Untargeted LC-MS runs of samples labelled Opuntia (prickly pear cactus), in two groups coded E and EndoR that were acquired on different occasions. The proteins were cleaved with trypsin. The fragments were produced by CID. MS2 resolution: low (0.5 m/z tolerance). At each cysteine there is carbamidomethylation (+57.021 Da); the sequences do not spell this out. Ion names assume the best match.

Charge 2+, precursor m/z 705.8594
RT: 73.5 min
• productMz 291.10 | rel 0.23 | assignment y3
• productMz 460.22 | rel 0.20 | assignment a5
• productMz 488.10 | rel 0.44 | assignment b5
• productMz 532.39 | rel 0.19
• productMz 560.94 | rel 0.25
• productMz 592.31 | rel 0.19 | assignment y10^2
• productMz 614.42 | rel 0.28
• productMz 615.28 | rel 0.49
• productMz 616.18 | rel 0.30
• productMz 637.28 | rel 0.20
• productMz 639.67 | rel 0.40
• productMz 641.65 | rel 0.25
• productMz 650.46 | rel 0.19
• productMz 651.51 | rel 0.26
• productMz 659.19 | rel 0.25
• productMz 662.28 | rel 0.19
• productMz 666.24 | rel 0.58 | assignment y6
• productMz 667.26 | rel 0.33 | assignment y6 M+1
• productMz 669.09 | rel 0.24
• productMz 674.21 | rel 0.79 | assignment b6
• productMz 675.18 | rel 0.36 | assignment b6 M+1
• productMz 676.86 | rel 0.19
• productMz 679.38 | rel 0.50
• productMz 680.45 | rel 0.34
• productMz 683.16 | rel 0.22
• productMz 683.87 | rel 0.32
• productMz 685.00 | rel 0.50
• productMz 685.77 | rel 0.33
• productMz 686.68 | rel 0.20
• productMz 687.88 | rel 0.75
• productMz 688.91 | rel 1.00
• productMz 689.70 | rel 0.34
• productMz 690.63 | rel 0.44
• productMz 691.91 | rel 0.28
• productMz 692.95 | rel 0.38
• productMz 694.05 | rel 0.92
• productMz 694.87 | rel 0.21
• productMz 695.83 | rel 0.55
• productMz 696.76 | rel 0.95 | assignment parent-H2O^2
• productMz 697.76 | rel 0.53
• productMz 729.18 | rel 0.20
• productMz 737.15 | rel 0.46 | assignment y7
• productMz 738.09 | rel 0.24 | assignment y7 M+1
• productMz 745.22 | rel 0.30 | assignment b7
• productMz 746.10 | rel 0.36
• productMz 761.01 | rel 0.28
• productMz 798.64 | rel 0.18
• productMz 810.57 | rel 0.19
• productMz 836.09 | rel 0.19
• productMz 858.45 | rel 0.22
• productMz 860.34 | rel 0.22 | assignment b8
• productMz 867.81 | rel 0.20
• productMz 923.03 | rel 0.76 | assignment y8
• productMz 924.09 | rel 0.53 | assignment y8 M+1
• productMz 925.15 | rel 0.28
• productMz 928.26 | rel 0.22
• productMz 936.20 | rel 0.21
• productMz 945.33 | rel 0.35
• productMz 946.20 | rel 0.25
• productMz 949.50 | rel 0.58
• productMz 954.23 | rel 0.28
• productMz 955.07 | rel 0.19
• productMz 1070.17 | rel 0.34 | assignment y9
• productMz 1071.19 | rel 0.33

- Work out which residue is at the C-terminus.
  Lysine, i.e. K.

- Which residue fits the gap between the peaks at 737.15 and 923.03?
  Difference 185.88, in line with tryptophan (W) (residue mass 186.08).

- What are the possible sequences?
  {"GGILFWADM[Oxidation]LGSK": "secure"}

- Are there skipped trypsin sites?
  The peptide contains none.

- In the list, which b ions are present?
  b5, b6, b7 and b8.

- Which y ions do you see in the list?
  y3, y6, y7, y8, y9 and y10.

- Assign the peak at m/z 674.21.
  That peak, m/z 674.21, is b6: the first 6 residues (GGILFW), charge 1+.